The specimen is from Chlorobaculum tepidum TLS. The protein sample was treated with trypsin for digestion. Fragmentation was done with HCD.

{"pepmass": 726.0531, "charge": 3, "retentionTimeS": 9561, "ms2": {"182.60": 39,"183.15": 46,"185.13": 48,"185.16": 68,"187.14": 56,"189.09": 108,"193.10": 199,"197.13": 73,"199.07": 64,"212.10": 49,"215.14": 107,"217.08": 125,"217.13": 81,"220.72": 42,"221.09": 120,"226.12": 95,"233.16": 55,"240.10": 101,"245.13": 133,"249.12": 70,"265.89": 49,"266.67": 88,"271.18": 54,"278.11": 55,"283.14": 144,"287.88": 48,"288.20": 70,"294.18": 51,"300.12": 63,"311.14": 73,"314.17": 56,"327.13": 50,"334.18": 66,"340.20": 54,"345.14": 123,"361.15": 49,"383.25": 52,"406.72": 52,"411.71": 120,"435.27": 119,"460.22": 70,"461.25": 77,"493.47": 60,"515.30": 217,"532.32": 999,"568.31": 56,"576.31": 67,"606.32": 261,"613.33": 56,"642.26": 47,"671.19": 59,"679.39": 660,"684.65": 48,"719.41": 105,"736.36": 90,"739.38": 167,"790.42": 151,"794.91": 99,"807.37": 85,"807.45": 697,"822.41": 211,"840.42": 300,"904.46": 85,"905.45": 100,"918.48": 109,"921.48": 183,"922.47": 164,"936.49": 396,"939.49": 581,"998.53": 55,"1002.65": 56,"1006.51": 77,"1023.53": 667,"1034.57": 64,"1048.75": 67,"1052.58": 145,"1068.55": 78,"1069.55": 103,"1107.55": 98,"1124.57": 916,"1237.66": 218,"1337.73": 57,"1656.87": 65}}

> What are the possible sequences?
GYIKNYTVITSEQFPFIR
Posterior probability: 0.99

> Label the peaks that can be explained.
ion	m/z
int(IT-28)	187.14
int(TS)	189.09
a2	193.10
int(IT-18)	197.13
int(SE-18)	199.07
int(IT)	215.14
int(SE)	217.08
int(FP-28)	217.13
b2	221.09
int(FP)	245.13
y4^2	266.67
y2-17	271.18
int(NY)	278.11
y2	288.20
int(SEQ-18)	327.13
b3	334.18
y5^2	340.20
int(SEQ)	345.14
b7-18^2	411.71
y3	435.27
b8-18^2	461.25
y4-17	515.30
y4	532.32
b10-18^2	568.31
b5	576.31
y5	679.39
b6	739.38
y6-17	790.42
y6	807.45
b7-18	822.41
b7	840.42
y7-18	918.48
b8-18	921.48
b8-17	922.47
y7	936.49
b8	939.49
y8-17	1006.51
y8	1023.53
b9-18	1034.57
b9	1052.58
y9-17	1107.55
y9	1124.57
y10	1237.66

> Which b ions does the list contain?
b2, b3, b5, b6, b7, b8 and b9.

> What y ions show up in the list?
y2, y3, y4, y5, y6, y7, y8, y9 and y10.